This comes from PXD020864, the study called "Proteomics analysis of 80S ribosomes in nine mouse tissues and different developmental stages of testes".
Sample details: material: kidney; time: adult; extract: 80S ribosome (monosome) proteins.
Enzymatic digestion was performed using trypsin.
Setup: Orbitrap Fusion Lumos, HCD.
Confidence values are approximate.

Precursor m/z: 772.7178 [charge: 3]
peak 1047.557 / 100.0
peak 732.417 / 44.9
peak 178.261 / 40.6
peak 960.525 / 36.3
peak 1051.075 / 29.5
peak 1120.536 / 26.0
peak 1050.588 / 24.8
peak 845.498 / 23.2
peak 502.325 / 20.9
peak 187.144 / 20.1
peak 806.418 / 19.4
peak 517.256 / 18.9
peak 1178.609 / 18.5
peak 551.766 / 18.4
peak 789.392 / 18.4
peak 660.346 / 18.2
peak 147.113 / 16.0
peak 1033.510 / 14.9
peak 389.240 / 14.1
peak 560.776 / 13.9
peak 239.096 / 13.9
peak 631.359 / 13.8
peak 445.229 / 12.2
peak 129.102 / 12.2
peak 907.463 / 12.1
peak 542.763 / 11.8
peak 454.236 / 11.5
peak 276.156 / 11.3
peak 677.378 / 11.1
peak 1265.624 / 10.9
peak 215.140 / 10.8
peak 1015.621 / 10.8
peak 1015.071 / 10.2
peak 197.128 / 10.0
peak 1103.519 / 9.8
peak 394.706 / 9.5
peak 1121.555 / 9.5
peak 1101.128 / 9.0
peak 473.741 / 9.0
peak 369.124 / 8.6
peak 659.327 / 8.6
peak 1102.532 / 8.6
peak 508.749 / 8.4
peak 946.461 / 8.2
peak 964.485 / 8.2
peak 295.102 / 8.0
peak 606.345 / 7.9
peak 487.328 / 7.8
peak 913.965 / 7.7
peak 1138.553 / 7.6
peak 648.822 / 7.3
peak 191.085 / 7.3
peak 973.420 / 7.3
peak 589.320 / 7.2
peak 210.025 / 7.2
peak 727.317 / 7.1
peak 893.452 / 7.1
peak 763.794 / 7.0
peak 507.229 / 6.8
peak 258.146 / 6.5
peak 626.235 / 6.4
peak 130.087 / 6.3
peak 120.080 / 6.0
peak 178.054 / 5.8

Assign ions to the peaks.
147.113 y1 +K | 276.156 y2 +E | 389.240 y3 +L | 502.325 y4 +L | 732.417 y6 +TE | 845.498 y7 +L | 960.525 y8 +D | 1047.557 y9 +S | 1178.609 y10 +M | 1265.624 y11 +S | 677.378 b6 | 806.418 b7 +E | 907.463 b8 +T | 454.236 b8^2 | 964.485 b9 +G | 1138.553 b11 +SS | 129.102 y1-H2O | 130.087 y1-NH3 | 258.146 y2-H2O | 660.346 b6-NH3 | 789.392 b7-NH3 | 394.706 b7-H2O^2 | 445.229 b8-H2O^2 | 473.741 b9-H2O^2 | 1033.510 b10-H2O | 517.256 b10-H2O^2 | 1120.536 b11-H2O | 560.776 b11-H2O^2 | 727.317 b14-H2O^2 | 187.144 int LT-CO | 197.128 int LT-H2O | 215.140 int LT

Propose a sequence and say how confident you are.
QVQHLAETGSSMSDLTELLEK (confidence 99%)

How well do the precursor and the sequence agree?
The calculated value is m/z 772.7178, and the resulting error is 0.0 ppm.

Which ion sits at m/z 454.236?
At m/z 454.236: b8^2, corresponding to the first 8 residues (QVQHLAET), charge 2+.

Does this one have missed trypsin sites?
None present.